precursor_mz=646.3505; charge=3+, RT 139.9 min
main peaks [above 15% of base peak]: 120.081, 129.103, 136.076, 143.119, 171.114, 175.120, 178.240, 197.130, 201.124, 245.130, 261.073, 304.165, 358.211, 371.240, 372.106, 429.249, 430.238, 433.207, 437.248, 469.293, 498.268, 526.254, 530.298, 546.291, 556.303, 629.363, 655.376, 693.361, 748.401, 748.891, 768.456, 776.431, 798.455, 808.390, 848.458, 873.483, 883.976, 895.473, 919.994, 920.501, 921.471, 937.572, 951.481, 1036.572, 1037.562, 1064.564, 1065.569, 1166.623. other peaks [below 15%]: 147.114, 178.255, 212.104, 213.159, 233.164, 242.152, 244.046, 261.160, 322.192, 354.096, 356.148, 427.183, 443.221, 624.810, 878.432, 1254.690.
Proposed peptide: no peptide assigned

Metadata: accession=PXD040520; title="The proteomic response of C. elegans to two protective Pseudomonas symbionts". Organism: Caenorhabditis elegans. Experimental condition: material: whole body; genotype: wild type; treatment: Pseudomonas lurida MYb11; time: 12 h post L4 (young adult); medium: peptone-free medium plates. The enzyme used for digestion was trypsin. Precursors were fragmented using HCD; instrument: Orbitrap Fusion Lumos.